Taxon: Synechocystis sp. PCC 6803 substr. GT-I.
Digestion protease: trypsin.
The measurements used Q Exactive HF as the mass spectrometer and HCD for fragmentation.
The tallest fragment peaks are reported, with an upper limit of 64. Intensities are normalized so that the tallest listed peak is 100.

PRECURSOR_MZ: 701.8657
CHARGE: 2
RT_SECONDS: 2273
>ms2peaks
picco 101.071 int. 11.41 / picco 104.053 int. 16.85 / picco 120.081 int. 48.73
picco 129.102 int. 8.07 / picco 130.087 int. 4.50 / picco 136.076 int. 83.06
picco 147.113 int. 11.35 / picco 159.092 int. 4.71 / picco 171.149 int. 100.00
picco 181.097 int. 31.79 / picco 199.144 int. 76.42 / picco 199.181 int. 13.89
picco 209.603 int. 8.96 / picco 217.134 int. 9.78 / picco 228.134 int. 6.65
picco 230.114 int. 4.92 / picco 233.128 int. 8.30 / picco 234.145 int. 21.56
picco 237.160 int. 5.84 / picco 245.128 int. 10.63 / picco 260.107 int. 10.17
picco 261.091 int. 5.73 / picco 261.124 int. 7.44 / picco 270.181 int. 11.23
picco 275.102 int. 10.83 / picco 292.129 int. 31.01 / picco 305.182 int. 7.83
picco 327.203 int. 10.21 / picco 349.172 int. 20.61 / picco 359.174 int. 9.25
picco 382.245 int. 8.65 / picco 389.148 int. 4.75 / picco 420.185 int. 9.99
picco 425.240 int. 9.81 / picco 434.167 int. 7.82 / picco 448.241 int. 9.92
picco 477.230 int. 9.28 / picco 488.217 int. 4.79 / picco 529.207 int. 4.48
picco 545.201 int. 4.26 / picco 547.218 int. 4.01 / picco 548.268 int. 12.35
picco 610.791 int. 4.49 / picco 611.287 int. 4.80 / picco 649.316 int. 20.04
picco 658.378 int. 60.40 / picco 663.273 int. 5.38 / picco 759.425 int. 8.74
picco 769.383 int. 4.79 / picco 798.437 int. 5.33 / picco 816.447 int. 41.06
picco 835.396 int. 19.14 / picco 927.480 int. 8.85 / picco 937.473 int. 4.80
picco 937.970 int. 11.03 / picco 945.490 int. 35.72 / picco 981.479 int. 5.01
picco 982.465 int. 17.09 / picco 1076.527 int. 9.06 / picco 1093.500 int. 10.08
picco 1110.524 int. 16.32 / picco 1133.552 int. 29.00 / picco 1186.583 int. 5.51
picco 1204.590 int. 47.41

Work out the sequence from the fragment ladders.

The neutral mass of the precursor (m/z 701.8657, 2+) is 1401.717 Da.

Stepping through the y ions from the C-terminus, beginning from water plus a proton (19.018):
y1 147.113: +128.095 = K
y2 234.145: +87.032 = S
y3 349.172: +115.027 = D
y4 448.241: +99.069 = V
y6 658.378: +210.137 = possibly L/I + P
y7 759.425: +101.047 = T
y8 816.447: +57.022 = G
y9 945.490: +129.043 = E
y10 1076.527: +131.037 = M
y11 1133.552: +57.025 = G
y12 1204.590: +71.038 = A
Delta (MH+ - last y): 198.13 = tentatively V + V

Series: b; read from: N-terminus; start: a proton (1.007):
b2 199.144: +198.137 = tentatively V + V
b3 270.181: +71.037 = A
b4 327.203: +57.022 = G

Result: [198.137]AGMEGT[210.137]VDSK, incomplete where a mass is shown.

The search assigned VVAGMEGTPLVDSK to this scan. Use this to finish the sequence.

VV weighs 198.137, for the gap of 198.137.
PL weighs 210.137, for the gap of 210.137.
Peptide mass: 1401.717 Da (calculated).

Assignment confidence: near certain, 99%
Annotated peaks: 104.053 = Imm-M, 129.102 = y1-H2O+, 130.087 = y1-NH3+, 147.113 = y1+, 171.149 = a2+, 199.144 = b2+, 228.134 = internal VAG, 234.145 = y2+, 260.107 = internal AGM, 261.091 = internal ME, 270.181 = b3+, 327.203 = b4+, 349.172 = y3+, 359.174 = internal VAGM, 389.148 = internal AGME, 425.240 = internal PLVD, 448.241 = y4+, 658.378 = y6+, 759.425 = y7+, 798.437 = y8-H2O+, 816.447 = y8+, 927.480 = y9-H2O+, 937.473 = b10-H2O+, 945.490 = y9+, 1076.527 = y10+, 1133.552 = y11+, 1186.583 = y12-H2O+, 1204.590 = y12+